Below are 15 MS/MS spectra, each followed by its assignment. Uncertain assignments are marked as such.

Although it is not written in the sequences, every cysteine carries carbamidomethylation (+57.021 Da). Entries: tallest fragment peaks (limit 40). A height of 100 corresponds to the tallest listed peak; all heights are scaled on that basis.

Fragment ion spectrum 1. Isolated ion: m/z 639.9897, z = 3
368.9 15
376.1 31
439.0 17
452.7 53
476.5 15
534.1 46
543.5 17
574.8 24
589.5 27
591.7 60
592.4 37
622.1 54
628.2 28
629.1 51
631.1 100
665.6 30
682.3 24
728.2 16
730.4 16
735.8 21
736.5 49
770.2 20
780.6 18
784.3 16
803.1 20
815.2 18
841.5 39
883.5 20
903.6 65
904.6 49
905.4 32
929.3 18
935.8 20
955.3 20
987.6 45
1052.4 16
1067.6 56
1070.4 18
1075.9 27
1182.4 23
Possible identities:
#1 KDDPVTNLNNAFEVAE[+14.0157]K	very low, 25%
#2 KDDPVTNLNNAFE[+14.0157]VAEK	very low, 10%
Explained peaks, assuming the first: 368.9 y6++ | 574.8 y10++ | 589.5 y5+ | 665.6 b12++ | 682.3 y12++ | 736.5 y6+ | 780.6 y14++ | 815.2 b15++ | 883.5 b8+

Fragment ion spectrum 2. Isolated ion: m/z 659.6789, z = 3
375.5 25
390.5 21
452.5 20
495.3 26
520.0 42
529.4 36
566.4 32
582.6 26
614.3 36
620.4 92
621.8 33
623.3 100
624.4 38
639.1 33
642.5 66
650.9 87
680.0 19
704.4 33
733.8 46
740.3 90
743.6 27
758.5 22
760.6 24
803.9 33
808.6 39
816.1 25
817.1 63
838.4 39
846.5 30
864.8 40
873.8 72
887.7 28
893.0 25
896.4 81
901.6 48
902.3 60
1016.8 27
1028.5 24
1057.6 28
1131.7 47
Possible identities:
#1 GRW[+31.9898]TELGALDILQM[+15.9949]LGR	moderate, 80%
Explained peaks: 452.5 b8++ | 566.4 b10++ | 620.4 y5+ | 623.3 b11++ | 743.6 b13++ | 758.5 b6-NH3+ | 817.1 b14++ | 846.5 y7+ | 873.8 b15++ | 893.0 b16-H2O++ | 902.3 b16++ | 1016.8 b9+ | 1057.6 y9-NH3+ | 1131.7 b10+

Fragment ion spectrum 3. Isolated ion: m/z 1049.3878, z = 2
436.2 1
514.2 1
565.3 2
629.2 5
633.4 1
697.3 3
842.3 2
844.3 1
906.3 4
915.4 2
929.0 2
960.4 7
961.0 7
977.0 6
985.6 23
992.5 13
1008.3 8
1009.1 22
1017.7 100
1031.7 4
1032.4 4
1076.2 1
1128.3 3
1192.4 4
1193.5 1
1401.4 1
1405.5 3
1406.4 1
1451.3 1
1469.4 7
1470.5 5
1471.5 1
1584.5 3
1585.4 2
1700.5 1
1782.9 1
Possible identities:
#1 GGHM[+15.9949]DDGGYSMNFNM[+31.9898]SSSR	very low, 20%
#2 GGHM[+15.9949]DDGGYSM[+31.9898]NFNMSSSR	very low, 20%
Explained peaks, assuming the first: 436.2 y4+ | 629.2 b6+ | 906.3 b9+ | 992.5 y17++ | 1192.4 y10+ | 1193.5 y10+ isotope | 1469.4 y13+ | 1470.5 y13+ isotope | 1584.5 y14+ | 1585.4 y14+ isotope

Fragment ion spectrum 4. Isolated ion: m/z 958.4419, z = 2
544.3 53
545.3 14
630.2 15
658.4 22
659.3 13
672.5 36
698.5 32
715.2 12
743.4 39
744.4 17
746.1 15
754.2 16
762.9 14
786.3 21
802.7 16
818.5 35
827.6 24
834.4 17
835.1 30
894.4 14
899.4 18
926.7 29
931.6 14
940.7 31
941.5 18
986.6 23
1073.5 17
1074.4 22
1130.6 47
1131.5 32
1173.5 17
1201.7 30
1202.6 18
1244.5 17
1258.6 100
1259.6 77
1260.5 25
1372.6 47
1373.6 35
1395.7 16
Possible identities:
#1 YVEEHGAGSSGVAGAPEE[+14.0157]R	low, 45%
#2 YVEEHGAGSSGVAGAPE[+14.0157]ER	low, 45%
Protein: Protein capicua homolog (CIC, Q96RK0)
Location: 122-140
Explained peaks, assuming the first: 544.3 y4+ | 545.3 y4+ isotope | 658.4 b5+ | 672.5 y6+ | 698.5 y15++ | 715.2 b6+ | 743.4 y7+ | 744.4 y7+ isotope | 762.9 y16++ | 786.3 b7+ | 827.6 y17++ | 899.4 y9+ | 986.6 y10+ | 1073.5 y11+ | 1074.4 b11+ | 1130.6 y12+ | 1131.5 y12+ isotope | 1173.5 b12+ | 1201.7 y13+ | 1202.6 y13+ isotope | 1244.5 b13+ | 1258.6 y14+ | 1259.6 y14+ isotope | 1372.6 b15+ | 1373.6 b15+ isotope | 1395.7 y15+

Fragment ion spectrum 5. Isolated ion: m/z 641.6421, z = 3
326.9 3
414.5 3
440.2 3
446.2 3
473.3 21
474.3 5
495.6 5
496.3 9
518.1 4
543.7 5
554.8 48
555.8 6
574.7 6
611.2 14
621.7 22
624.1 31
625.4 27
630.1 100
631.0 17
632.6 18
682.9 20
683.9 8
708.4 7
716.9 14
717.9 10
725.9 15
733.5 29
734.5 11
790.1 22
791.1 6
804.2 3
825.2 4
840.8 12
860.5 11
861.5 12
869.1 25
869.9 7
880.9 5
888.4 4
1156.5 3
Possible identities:
#1 Y[+79.9663]TISSALNLM[+15.9949]QICKGK	moderate, 65%
#2 YT[+79.9663]ISSALNLM[+15.9949]QICKGK	very low, 25%
Protein: Ribonuclease P protein subunit p30 (RPP30, P78346)
Location: 168-183
Explained peaks, assuming the first: 440.2 b3-H2O+ | 611.2 y10++ | 733.5 y6+ or y13++ | 790.1 y14++ | 840.8 y15++ | 860.5 b14++

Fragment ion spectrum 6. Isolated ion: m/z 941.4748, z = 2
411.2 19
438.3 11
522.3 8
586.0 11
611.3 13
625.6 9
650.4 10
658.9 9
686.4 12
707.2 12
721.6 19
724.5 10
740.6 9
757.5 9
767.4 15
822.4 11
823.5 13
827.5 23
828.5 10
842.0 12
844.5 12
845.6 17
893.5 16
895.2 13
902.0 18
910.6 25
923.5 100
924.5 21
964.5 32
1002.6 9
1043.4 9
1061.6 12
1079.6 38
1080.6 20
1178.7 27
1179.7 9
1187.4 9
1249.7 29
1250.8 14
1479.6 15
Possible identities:
#1 GE[+14.0157]TTTEAVDAATAEKVFK	moderate, 80%
Explained peaks: 625.6 y12++ | 650.4 y5+ | 686.4 b7-H2O+ | 740.6 y14++ | 822.4 y7+ | 893.5 y8+ | 964.5 y9+ | 1061.6 y10-H2O+ | 1079.6 y10+ | 1080.6 y10+ isotope | 1178.7 y11+ | 1179.7 y11+ isotope | 1249.7 y12+ | 1250.8 y12+ isotope | 1479.6 y14+

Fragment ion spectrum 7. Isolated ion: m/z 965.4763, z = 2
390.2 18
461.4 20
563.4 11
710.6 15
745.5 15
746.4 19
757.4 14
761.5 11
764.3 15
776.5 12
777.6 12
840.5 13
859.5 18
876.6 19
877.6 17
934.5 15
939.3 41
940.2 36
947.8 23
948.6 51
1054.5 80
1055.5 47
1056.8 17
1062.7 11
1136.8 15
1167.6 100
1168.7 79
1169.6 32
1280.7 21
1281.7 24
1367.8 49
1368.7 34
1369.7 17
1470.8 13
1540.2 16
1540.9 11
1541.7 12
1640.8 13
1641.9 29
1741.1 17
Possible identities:
#1 W[+3.9949]VTTASLLDYDTVAGADK	high, 85%
Formula: C85H132N20O31
Monoisotopic mass: 1928.9367 Da
Protein: Splicing factor 3B subunit 3 (SF3B3, Q15393)
Location: 1032-1049
Explained peaks: 390.2 y4+ | 461.4 y5+ | 563.4 b5+ | 745.5 b7-H2O+ | 761.5 y15-H2O++ | 776.5 y8+ | 859.5 b8-NH3+ | 876.6 b8+ | 939.3 y9+ | 1054.5 y10+ | 1055.5 y10+ isotope | 1136.8 b10-H2O+ | 1167.6 y11+ | 1168.7 y11+ isotope | 1280.7 y12+ | 1367.8 y13+ | 1368.7 y13+ isotope | 1540.9 b14+ | 1541.7 b14+ isotope | 1640.8 y16+

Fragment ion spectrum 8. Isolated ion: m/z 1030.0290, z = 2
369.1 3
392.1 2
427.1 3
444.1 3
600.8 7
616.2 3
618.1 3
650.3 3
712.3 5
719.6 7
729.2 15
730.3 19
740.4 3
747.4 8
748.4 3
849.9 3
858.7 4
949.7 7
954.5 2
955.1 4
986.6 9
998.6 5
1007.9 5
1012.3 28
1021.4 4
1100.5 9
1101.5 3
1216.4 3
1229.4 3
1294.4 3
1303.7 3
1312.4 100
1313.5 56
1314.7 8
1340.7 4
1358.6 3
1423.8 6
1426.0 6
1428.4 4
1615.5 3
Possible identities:
#1 QTLTW[+3.9949]IPDSFFSSLLSGR	low, 40%
Explained peaks: 427.1 b4-NH3+ | 444.1 b4+ | 616.2 b5-H2O+ | 729.2 b6-H2O+ | 730.3 b6-NH3+ | 747.4 b6+ | 748.4 b6+ isotope | 1100.5 y10+ | 1101.5 y10+ isotope | 1312.4 y12+ | 1313.5 y12+ isotope | 1340.7 b11+

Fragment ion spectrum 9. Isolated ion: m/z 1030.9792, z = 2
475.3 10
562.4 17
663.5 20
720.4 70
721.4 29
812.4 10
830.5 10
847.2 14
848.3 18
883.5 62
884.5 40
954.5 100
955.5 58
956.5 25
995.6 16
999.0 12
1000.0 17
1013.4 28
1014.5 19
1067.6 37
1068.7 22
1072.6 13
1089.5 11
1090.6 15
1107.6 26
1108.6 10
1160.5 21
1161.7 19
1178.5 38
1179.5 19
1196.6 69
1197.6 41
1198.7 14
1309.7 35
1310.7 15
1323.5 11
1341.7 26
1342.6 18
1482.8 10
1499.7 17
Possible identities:
#1 TSDSGNW[+3.9949]IEIAYGTSSGGVR	moderate, 80%
Explained peaks: 475.3 y5+ | 562.4 y6+ | 663.5 y7+ | 720.4 y8+ | 721.4 y8+ isotope | 848.3 b8-NH3+ | 883.5 y9+ | 884.5 y9+ isotope | 954.5 y10+ | 955.5 y10+ isotope | 1067.6 y11+ | 1068.7 y11+ isotope | 1089.5 b10-H2O+ | 1107.6 b10+ | 1108.6 b10+ isotope | 1160.5 b11-H2O+ | 1178.5 b11+ | 1179.5 b11+ isotope | 1196.6 y12+ | 1197.6 y12+ isotope | 1309.7 y13+ | 1310.7 y13+ isotope | 1341.7 b12+ | 1342.6 b12+ isotope | 1482.8 y14-NH3+ or b14-NH3+ | 1499.7 b14+

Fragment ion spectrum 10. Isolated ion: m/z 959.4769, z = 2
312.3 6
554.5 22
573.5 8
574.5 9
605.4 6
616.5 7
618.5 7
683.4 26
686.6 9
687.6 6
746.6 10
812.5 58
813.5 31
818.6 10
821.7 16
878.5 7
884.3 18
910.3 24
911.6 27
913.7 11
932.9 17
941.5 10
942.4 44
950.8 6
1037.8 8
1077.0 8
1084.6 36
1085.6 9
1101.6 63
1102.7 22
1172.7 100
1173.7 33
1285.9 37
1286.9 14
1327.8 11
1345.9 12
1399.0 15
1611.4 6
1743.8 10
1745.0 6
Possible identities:
#1 YLQDLLAW[+3.9949]VEENQHR	high, 90%
Formula: C85H128N24O27
Monoisotopic mass: 1916.9381 Da
Protein: Plectin (PLEC, Q15149)
Location: 661-675
Explained peaks: 312.3 y2+ | 554.5 y4+ | 605.4 a5+ | 616.5 b5-NH3+ | 683.4 y5+ | 746.6 b6+ | 812.5 y6+ | 813.5 y6+ isotope | 821.7 y13++ | 911.6 y7+ | 950.8 p-H2O++ | 1084.6 y8-NH3+ | 1085.6 y8-NH3+ isotope | 1101.6 y8+ | 1102.7 y8+ isotope | 1172.7 y9+ | 1173.7 y9+ isotope | 1285.9 y10+ | 1286.9 y10+ isotope | 1399.0 y11+ | 1743.8 b14+ | 1745.0 b14+ isotope

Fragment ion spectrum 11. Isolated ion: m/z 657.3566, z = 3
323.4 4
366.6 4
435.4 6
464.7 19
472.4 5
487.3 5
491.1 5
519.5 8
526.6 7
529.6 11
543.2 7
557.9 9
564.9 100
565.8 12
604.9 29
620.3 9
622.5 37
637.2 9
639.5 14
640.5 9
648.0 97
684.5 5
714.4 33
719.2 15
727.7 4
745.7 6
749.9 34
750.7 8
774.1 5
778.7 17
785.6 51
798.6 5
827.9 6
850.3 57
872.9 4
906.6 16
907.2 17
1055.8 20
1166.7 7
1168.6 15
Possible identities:
#1 ASLEAAIADAEQRGE[+14.0157]LAIK	low, 55%
#2 ASLEAAIADAE[+14.0157]QRGELAIK	very low, 15%
#3 ASLEAAIADAEQR[+14.0157]GELAIK	very low, 15%
Protein: Keratin, type II cytoskeletal 8 (KRT8, P05787)
Location: 329-347
Explained peaks, assuming the first: 464.7 y8++ | 472.4 b5+ | 529.6 y9++ | 543.2 b6+ | 564.9 y10++ | 604.9 y17+++ | 622.5 y11++ | 714.4 y13++ | 749.9 y14++ | 785.6 y15++ | 850.3 y16++ | 906.6 y17++

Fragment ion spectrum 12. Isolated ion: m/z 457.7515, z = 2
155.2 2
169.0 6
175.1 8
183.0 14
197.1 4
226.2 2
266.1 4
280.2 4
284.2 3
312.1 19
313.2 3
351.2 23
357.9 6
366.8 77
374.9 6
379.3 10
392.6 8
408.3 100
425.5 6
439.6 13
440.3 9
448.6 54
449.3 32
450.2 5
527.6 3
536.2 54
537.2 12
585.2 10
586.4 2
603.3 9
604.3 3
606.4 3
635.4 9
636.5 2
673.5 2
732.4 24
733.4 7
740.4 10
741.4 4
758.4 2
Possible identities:
#1 [+26.0157]-VGPVSHHR	very low, 35%
Explained peaks: 155.2 a2+ | 175.1 y1+ | 183.0 b2+ | 280.2 b3+ | 312.1 y2+ | 351.2 a4+ | 366.8 y6++ | 379.3 b4+ | 448.6 p-H2O++ | 536.2 y4+ | 537.2 y4+ isotope | 585.2 b6-H2O+ | 586.4 b6-H2O+ isotope | 603.3 b6+ | 604.3 b6+ isotope | 635.4 y5+ | 636.5 y5+ isotope | 732.4 y6+ | 733.4 y6+ isotope | 740.4 b7+ | 741.4 b7+ isotope

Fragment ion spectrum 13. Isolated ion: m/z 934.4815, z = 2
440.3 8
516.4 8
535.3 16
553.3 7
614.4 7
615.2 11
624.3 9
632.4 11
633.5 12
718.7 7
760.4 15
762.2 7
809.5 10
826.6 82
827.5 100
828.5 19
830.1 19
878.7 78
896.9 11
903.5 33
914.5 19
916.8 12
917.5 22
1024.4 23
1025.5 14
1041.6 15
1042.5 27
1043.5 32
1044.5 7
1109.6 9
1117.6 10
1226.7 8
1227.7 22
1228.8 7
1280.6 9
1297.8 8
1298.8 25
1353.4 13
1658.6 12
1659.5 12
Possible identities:
#1 [+42.0106]-EANTLAGQSQPPPPPPPK	low, 40%
Explained peaks: 440.3 b4-H2O+ | 535.3 y5+ | 553.3 b5-H2O+ | 624.3 b6-H2O+ | 632.4 y6+ | 809.5 y8-NH3+ or b8-H2O+ | 826.6 y8+ | 827.5 b8+ | 828.5 b8+ isotope | 914.5 b9+ | 1024.4 b10-H2O+ | 1041.6 y10+ | 1042.5 b10+ | 1226.7 y12+ | 1280.6 y13-NH3+ | 1297.8 y13+

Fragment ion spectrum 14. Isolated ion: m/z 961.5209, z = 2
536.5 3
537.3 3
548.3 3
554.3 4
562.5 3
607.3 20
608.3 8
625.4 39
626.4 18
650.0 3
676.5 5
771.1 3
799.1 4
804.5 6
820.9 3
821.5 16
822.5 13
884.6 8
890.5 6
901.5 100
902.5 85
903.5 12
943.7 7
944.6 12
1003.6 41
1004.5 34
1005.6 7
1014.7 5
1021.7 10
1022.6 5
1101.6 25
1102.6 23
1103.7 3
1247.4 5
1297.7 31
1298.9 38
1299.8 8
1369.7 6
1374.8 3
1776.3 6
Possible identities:
#1 [+42.0106]-LGLGGNAPVSIPQQSQSVK	moderate, 75%
Explained peaks: 548.3 y5+ | 554.3 b6+ | 607.3 b7-H2O+ | 625.4 b7+ | 626.4 b7+ isotope | 676.5 y6+ | 799.1 y16++ | 821.5 b9+ | 890.5 b10-H2O+ | 901.5 y8+ | 1003.6 b11-H2O+ | 1014.7 y9+ | 1021.7 b11+ | 1022.6 b11+ isotope | 1101.6 y10+ | 1297.7 y12+ | 1374.8 b14+

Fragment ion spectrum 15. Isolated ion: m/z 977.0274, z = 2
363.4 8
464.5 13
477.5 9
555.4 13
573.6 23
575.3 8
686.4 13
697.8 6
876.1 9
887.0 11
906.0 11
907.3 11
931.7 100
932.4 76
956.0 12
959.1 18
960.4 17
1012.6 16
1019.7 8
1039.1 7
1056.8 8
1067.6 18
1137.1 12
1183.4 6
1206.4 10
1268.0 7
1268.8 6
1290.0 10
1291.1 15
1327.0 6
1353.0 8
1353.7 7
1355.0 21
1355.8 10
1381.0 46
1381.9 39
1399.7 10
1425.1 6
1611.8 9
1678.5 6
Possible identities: no confident match

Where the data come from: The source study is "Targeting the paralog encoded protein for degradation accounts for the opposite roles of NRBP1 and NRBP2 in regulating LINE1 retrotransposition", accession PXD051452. The analysed material came from Homo sapiens. The enzyme used for digestion was trypsin. Expect fragment mass errors of up to 0.5 m/z.